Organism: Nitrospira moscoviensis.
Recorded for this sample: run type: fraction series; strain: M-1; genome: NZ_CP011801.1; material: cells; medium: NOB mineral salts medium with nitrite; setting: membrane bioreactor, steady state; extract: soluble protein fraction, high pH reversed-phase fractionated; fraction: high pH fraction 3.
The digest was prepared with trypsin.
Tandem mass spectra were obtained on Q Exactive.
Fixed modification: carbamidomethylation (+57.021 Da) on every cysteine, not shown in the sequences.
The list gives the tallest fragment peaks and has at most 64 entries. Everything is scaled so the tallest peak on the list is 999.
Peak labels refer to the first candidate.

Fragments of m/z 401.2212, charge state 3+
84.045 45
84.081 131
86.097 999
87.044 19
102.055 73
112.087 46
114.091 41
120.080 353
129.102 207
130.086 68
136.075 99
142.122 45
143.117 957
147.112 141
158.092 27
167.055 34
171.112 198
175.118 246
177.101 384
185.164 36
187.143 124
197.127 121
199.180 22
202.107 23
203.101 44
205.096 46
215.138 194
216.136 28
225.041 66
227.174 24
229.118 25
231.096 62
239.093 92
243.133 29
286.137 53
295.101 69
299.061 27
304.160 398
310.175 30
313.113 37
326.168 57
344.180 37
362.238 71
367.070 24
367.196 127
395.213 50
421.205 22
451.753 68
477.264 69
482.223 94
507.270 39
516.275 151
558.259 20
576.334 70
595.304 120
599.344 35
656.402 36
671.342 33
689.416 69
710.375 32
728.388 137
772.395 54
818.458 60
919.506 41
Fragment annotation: [(84.045, "imm. E-H2O"), (86.097, "imm. L/I"), (102.055, "imm. E"), (112.087, "imm. R-NH3"), (143.117, "a2"), (158.092, "y1-NH3"), (171.112, "b2"), (175.118, "y1"), (187.143, "internal-IT-CO"), (197.127, "internal-IT-H2O"), (215.138, "internal-IT"), (243.133, "internal-LE"), (304.160, "y2"), (326.168, "internal-EIT-H2O"), (344.180, "internal-EIT"), (395.213, "y6^2+"), (451.753, "y7^2+"), (507.270, "y8-H2O^2+"), (516.275, "y8^2+"), (558.259, "y4-NH3"), (671.342, "y5-NH3"), (772.395, "y6-NH3")]
Proposed sequence: GLEITLRDER (prob. 0.99)
Chemical formula: C50H88N16O18
Error: -3.7 ppm
Explained intensity: 55%
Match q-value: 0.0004
From protein: DNA gyrase subunit B (gyrB, A0A0K2G792)
Protein positions: 208-217
Stretches of unproven order: G1-L2, T5-D8
Looks chimeric with: AVLTELVDSKK (3+), giving y1 147.112, y3 362.238, y4 477.264, y5 576.334, y6 689.416, y7 818.458, y8 919.506